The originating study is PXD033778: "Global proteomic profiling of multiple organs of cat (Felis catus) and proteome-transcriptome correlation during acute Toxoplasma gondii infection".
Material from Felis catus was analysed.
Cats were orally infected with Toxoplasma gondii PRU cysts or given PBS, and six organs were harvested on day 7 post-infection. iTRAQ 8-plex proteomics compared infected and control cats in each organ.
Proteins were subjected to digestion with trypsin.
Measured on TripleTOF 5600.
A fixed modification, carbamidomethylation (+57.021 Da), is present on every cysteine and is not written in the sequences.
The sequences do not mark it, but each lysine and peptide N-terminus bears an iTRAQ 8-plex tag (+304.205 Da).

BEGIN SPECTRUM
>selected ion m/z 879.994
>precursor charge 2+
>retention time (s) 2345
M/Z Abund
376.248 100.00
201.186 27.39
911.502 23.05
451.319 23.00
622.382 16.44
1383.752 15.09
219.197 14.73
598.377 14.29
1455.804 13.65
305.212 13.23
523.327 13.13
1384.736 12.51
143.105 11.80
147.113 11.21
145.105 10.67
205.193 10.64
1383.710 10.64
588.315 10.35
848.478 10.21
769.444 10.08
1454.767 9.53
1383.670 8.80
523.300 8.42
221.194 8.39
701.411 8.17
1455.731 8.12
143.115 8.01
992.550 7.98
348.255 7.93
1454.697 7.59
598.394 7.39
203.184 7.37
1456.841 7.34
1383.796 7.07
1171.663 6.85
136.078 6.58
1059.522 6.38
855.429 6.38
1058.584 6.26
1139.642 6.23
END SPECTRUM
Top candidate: APDLFPTDFK [very strong, 99%]
PTMs: only the fixed ones; Chemical formula: C69[13C]14H127N17[15N]2O22; Calculated mass: 1757.9813 Da; Share of listed intensity explained: 42%; Protein match: Transcription initiation factor IIB (GTF2B, A0ABI7YUE8); Protein positions: 365-374; Residues whose order the peaks leave open: P2-D3, P6-D8
Fragment annotation: y(1) +K = 451.319, y(2) +F = 598.394, y(5) +PTD = 911.502, y(6) +F = 1058.584, y(7) +L = 1171.663, y(9) +PD = 1383.752, b(1) +A = 376.248, b(4) +PDL = 701.411, b(5) +F = 848.478, a(1) = 348.255, whole tag = 305.212